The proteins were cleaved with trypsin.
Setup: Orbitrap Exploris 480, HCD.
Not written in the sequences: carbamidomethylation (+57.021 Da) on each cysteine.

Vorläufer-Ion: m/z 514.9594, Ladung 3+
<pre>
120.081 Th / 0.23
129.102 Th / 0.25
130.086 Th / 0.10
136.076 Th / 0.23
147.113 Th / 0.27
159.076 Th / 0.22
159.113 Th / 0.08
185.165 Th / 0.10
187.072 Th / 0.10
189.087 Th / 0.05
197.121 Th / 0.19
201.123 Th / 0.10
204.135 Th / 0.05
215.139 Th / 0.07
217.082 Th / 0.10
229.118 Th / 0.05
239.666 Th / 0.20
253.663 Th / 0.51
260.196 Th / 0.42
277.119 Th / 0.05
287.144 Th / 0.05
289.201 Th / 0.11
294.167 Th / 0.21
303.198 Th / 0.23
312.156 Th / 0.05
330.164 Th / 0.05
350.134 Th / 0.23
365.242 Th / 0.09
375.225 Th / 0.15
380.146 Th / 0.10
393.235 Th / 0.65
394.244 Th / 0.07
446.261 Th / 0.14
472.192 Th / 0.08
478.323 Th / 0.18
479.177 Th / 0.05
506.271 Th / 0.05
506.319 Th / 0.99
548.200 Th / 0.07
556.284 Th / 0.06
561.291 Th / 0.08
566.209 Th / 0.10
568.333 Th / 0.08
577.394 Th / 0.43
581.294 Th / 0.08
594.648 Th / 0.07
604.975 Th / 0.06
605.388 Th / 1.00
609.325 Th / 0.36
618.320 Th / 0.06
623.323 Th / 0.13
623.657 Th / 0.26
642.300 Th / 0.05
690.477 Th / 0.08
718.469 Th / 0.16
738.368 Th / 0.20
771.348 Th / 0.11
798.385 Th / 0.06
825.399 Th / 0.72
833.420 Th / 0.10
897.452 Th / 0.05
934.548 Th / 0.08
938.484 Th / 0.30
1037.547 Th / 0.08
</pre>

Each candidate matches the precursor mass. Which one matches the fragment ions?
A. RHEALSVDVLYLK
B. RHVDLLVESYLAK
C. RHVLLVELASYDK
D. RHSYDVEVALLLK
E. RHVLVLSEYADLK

E - RHVLVLSEYADLK.

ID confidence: 99%
Fragment annotation:
y1 147.113
y2 260.196
y3 375.225
y4 446.261
y5 609.325
y6 738.368
y7 825.399
y8 938.484
y9 1037.547
b2 294.167
b3 393.235
b3^2 197.121
b4 506.319
b4^2 253.663
b5 605.388
b5^2 303.198
b6 718.469
b8 934.548
y1-H2O 129.102
y1-NH3 130.086
a3 365.242
a4 478.323
a5 577.394
a6 690.477
internal AD-CO 159.076
internal AD 187.072
internal SE-CO 189.087
internal LS 201.123
internal SE 217.082
internal DL 229.118
internal LSE-H2O 312.156
internal LSE 330.164
internal YAD 350.134
internal SEY 380.146
internal EYAD 479.177
Imm-Y 136.076